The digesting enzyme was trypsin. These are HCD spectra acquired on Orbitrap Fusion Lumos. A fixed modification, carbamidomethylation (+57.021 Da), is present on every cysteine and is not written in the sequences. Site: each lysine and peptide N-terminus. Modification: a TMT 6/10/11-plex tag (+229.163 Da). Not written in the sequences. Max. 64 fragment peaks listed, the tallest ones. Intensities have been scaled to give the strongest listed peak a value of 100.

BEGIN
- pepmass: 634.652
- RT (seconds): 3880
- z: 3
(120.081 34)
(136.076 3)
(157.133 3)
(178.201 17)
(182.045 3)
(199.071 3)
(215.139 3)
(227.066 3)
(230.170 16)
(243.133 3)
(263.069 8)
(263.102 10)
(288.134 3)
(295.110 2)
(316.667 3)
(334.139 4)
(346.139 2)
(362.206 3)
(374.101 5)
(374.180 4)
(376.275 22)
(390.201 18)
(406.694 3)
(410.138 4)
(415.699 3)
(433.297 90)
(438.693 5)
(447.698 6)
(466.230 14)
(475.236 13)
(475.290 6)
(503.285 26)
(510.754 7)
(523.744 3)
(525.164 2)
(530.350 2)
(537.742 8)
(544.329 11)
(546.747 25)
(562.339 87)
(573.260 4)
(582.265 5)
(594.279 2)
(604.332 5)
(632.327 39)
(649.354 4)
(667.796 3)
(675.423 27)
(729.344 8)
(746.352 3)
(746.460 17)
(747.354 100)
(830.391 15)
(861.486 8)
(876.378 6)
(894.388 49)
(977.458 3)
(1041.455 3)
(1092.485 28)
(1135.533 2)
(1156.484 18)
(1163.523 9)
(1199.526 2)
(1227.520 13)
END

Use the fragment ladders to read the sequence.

The precursor's neutral mass is 1900.934 Da, given m/z 634.652 and charge 3+.

For the y series, read from the C-terminus and start from water plus a proton (19.018):
y1 376.275: +357.257 = K(+229.16)
y2 433.297: +57.022 = G
y3 562.339: +129.042 = E
y4 675.423: +113.084 = L/I
y5 746.460: +71.037 = A
y6 861.486: +115.026 = D
Delta mass, final y ion to intact peptide (MH+): 1040.46 = an unassigned stretch

b series, read from the N-terminus, beginning at a proton (1.007):
b1 390.201: +389.194 = C(+57.02) with the terminal +229.16
b2 503.285: +113.084 = L/I
b3 632.327: +129.042 = E
b4 747.354: +115.027 = D
b5 894.388: +147.034 = M(+15.99)
b6 1041.455: +147.067 = F
b7 1156.484: +115.029 = D
b8 1227.520: +71.036 = A

For the matched peptide, CLEDM(ox)FDALEGK, the calculated mass is 1900.932 Da. Telling L from I takes more than these masses.

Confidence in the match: very high
Ion assignments: 120.081 immonium F, 215.139 LE-CO internal, 230.170 whole tag, 243.133 LE internal, 263.069 DM(ox) internal, 263.102 FD internal, 295.110 M(ox)F internal, 334.139 FDA internal, 362.206 a1, 376.275 y1, 390.201 b1, 410.138 DM(ox)F internal, 433.297 y2, 475.290 a2, 503.285 b2, 525.164 DM(ox)FD internal, 544.329 y3-H2O, 562.339 y3, 604.332 a3, 632.327 b3, 675.423 y4, 729.344 b4-H2O, 746.460 y5, 747.354 b4, 830.391 b5-CH4SO, 861.486 y6, 876.378 b5-H2O, 894.388 b5, 977.458 b6-CH4SO, 1041.455 b6, 1092.485 b7-CH4SO, 1156.484 b7, 1163.523 b8-CH4SO, 1199.526 a8, 1227.520 b8